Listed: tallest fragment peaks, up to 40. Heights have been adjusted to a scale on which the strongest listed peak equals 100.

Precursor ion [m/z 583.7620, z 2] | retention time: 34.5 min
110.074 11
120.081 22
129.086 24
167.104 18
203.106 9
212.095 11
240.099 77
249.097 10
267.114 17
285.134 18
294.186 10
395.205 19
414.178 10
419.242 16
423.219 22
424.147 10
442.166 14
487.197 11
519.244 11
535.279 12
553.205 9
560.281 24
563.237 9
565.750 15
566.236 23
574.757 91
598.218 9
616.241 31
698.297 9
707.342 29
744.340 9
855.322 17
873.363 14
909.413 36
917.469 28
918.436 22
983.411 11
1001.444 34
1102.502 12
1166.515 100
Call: EQSDFHEKF (99%)
Mods: none | Molecular formula: C52H71N13O18 | Precursor mass error: +4.7 ppm | Matched intensity: 63% | Backbone bonds with an ion: 7 of 8 | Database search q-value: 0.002 | Protein's organism: Homo sapiens
Labelled peaks: 110.074 = imm H | 120.081 = imm F | 240.099 = b2-H2O | 285.134 = FH internal | 294.186 = y2 | 395.205 = HEK internal | 414.178 = FHE internal | 423.219 = y3 | 487.197 = SDFH internal | 519.244 = y8^2 | 560.281 = y4 | 574.757 = precursor-H2O^2 | 707.342 = y5 | 855.322 = b7-H2O | 909.413 = y7 | 983.411 = b8-H2O | 1001.444 = b8 | 1166.515 = precursor

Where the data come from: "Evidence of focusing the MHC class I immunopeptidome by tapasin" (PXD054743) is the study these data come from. Sample source (organism): Homo sapiens. The sample: strain: LCL 721.220; material: B-lymphoblast cell line; genotype: HLA-B*44:05 with tapasin; extract: MHC class I immunoaffinity purified peptides, acid eluted; fraction: 4. Peptides analyzed as is, no protease digest. Instrument | TripleTOF 5600.